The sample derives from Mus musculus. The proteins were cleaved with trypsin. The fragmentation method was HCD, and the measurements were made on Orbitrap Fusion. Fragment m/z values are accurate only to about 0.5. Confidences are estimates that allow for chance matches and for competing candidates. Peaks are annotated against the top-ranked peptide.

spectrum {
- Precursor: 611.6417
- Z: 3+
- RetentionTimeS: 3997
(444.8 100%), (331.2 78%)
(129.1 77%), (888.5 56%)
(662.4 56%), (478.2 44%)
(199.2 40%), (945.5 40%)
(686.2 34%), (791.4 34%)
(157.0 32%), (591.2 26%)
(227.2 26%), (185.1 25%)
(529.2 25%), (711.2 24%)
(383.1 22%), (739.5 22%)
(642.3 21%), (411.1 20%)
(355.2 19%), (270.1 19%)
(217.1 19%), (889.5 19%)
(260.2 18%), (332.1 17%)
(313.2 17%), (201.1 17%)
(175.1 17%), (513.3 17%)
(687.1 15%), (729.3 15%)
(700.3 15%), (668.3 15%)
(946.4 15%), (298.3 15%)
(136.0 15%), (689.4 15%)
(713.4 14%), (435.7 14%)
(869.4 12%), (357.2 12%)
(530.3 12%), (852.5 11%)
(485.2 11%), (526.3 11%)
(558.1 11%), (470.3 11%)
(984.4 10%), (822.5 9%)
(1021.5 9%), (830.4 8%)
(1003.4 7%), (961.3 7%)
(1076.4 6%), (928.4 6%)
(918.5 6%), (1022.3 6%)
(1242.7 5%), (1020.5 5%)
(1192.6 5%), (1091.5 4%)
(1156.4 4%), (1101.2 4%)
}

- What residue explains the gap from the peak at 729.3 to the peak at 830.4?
  The difference is 101.1, which corresponds to threonine (T), residue mass 101.0.

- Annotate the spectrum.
  331.2,y3 +PSK
478.2,y4 +F
591.2,y5 +L
662.4,y6 +A
791.4,y7 +E
888.5,y8 +P
444.8,y8^2
1003.4,y9 +D
260.2,b2 +KM
357.2,b3 +P
529.2,b5 +GD
642.3,b6 +L
729.3,b7 +S
830.4,b8 +T
945.5,b9 +D
1242.7,b12 +PEA
129.1,y1-H2O
217.1,y2-NH3
313.2,y3-H2O
435.7,y8-H2O^2
928.4,b9-NH3
530.3,b5+i
889.5,y8+i
946.4,b9+i

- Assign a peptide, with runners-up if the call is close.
  * KMPGDLSTDPEALFPSK [99%]

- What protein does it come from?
  Kinase non-catalytic C-lobe domain-containing protein 1 (Kndc1, Q0KK55), residues 228 to 244.

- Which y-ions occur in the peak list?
  y3, y4, y5, y6, y7, y8 and y9.

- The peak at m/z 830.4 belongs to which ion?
  The ion b8 accounts for m/z 830.4: the first 8 residues (KMPGDLST), charge 1+.

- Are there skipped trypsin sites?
  The enzyme failed to cut after K1, giving a count of 1.